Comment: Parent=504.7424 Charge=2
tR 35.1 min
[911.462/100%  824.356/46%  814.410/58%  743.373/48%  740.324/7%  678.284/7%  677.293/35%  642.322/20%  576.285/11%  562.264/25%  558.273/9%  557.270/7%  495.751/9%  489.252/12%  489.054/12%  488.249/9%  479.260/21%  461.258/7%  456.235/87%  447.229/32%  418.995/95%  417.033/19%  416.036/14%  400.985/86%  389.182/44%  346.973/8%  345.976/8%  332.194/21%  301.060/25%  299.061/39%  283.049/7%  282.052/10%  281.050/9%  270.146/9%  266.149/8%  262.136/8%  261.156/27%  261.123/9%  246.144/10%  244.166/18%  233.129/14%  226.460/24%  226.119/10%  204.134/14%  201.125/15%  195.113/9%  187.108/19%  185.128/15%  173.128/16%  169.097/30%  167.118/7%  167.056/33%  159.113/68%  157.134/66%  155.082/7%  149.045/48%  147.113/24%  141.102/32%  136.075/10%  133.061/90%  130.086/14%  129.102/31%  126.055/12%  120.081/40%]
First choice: ALFDGGWDK
Assignment confidence: 0.98
Formula: C47H65N11O14 | Calculated monoisotopic mass: 1007.4712 Da | Matched intensity: 22% | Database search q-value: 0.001
Ions assigned: 120.08: imm. F; 129.10: y1-H2O+; 130.09: y1-NH3+; 147.11: y1+; 157.13: a2+; 167.12: b2-H2O+; 185.13: b2+; 262.14: y2+; 332.19: b3+; 447.23: b4+; 562.26: y5+; 677.29: y6+; 824.36: y7+

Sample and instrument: The sample: organism: Mycobacterium smegmatis; material: cell lysate immunoprecipitate; treatment: anti-FLAG pull-down; time: 12 h growth. The protein sample was treated with trypsin for digestion. Mass spectrometer: orbitrap. Fragmentation method: HCD.